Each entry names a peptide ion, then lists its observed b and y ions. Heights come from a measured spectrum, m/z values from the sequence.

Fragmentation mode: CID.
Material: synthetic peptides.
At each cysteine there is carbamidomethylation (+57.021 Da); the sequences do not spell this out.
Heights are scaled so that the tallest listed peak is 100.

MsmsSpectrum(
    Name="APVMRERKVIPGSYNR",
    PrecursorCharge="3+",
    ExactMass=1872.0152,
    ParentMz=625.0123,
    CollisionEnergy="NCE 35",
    msms=[(268.17, 2, "b3"), (347.17, 13, "y6^2"), (399.21, 2, "b4"), (403.71, 2, "y7^2"), (420.73, 13, "b7^2"), (452.23, 2, "y3"), (484.78, 24, "b8^2"), (517.29, 10, "y9^2"), (534.31, 13, "b9^2"), (539.26, 6, "y4"), (555.31, 6, "b5"), (590.85, 20, "b10^2"), (595.34, 55, "y10^2"), (596.28, 25, "y5"), (639.38, 3, "b11^2"), (659.86, 8, "y11^2"), (667.89, 4, "b12^2"), (684.35, 17, "b6"), (693.33, 100, "y6"), (711.41, 10, "b13^2"), (737.92, 2, "y12^2"), (792.94, 18, "b14^2"), (803.44, 5, "y13^2"), (806.42, 19, "y7"), (840.45, 9, "b7"), (849.96, 74, "b15^2"), (852.97, 4, "y14^2"), (901.50, 1, "y15^2"), (905.48, 11, "y8"), (1033.58, 16, "y9")]
)

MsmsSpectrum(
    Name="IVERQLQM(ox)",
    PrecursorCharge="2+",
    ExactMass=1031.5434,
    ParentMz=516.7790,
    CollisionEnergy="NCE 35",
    msms=[(166.05, 32, "y1"), (213.16, 32, "b2"), (294.11, 31, "y2"), (342.20, 5, "b3"), (370.23, 1, "b6^2"), (407.20, 11, "y3"), (410.70, 6, "y6^2"), (434.26, 15, "b7^2"), (460.24, 16, "y7^2"), (498.30, 18, "b4"), (535.25, 4, "y4"), (626.36, 15, "b5"), (691.36, 20, "y5"), (739.45, 74, "b6"), (820.40, 87, "y6"), (867.50, 100, "b7"), (919.47, 5, "y7")]
)

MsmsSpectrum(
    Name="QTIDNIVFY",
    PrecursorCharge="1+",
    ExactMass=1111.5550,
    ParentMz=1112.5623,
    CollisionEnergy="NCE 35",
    msms=[(343.20, 16, "b3"), (428.22, 3, "y3"), (458.22, 6, "b4"), (572.27, 13, "b5"), (655.34, 6, "y5"), (685.35, 39, "b6"), (770.37, 3, "y6"), (784.42, 74, "b7"), (931.49, 100, "b8")]
)

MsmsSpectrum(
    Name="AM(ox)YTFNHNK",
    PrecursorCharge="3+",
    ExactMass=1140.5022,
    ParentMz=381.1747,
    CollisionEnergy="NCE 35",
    msms=[(219.08, 14, "b2"), (261.16, 3, "y2"), (330.17, 4, "y5^2"), (398.21, 3, "y3"), (441.18, 2, "b7^2"), (462.22, 100, "y7^2"), (483.19, 3, "b4"), (498.21, 3, "b8^2"), (512.26, 5, "y4"), (535.74, 34, "y8^2"), (659.33, 3, "y5")]
)

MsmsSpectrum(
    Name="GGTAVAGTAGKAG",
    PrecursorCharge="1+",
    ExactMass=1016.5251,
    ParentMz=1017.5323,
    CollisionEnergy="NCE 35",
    msms=[(403.23, 4, "y5"), (457.24, 3, "b6"), (504.28, 2, "y6"), (514.26, 1, "b7"), (561.30, 13, "y7"), (615.31, 4, "b8"), (632.34, 20, "y8"), (686.35, 7, "b9"), (731.40, 5, "y9"), (743.37, 6, "b10"), (802.44, 4, "y10"), (871.46, 22, "b11"), (903.49, 3, "y11"), (942.50, 100, "b12"), (960.51, 1, "y12")]
)

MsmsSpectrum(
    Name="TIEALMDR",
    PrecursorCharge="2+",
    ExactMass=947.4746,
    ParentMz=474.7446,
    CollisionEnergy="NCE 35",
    msms=[(215.14, 25, "b2"), (290.15, 4, "y2"), (344.18, 8, "b3"), (367.68, 3, "y6^2"), (415.22, 6, "b4"), (421.19, 16, "y3"), (528.30, 7, "b5"), (534.27, 9, "y4"), (605.31, 18, "y5"), (659.34, 2, "b6"), (734.35, 100, "y6")]
)

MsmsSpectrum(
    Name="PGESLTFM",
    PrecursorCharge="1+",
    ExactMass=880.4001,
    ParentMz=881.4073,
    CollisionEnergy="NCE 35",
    msms=[(284.12, 75, "b3"), (297.13, 4, "y2"), (371.16, 31, "b4"), (398.17, 4, "y3"), (484.24, 47, "b5"), (511.26, 5, "y4"), (585.29, 56, "b6"), (598.29, 5, "y5"), (727.33, 4, "y6"), (732.36, 100, "b7")]
)

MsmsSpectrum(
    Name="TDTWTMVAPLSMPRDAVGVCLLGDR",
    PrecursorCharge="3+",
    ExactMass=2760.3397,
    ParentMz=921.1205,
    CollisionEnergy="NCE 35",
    msms=[(318.13, 1, "b3"), (347.17, 1, "y3"), (460.25, 2, "y4"), (504.21, 3, "b4"), (530.28, 1, "y10^2"), (573.34, 2, "y5"), (587.80, 2, "y11^2"), (605.26, 4, "b5"), (714.37, 12, "y13^2"), (733.37, 5, "y6"), (736.30, 9, "b6"), (779.90, 9, "y14^2"), (794.39, 2, "b14^2"), (823.41, 6, "y15^2"), (832.43, 4, "y7"), (835.37, 13, "b7"), (851.90, 2, "b15^2"), (879.95, 3, "y16^2"), (887.42, 4, "b16^2"), (889.46, 18, "y8"), (906.40, 17, "b8"), (928.48, 32, "y17^2"), (936.95, 3, "b17^2"), (964.00, 100, "y18^2"), (965.46, 72, "b18^2"), (988.52, 3, "y9"), (1003.46, 2, "b9"), (1013.53, 67, "y19^2"), (1015.00, 47, "b19^2"), (1059.56, 3, "y10"), (1079.05, 44, "y20^2"), (1095.01, 3, "b20^2"), (1116.54, 2, "b10"), (1129.58, 47, "y21^2"), (1151.56, 2, "b21^2"), (1174.59, 2, "y11"), (1203.57, 2, "b11"), (1208.10, 2, "b22^2"), (1222.62, 11, "y22^2"), (1236.61, 2, "b23^2"), (1273.14, 4, "y23^2"), (1334.61, 2, "b12")]
)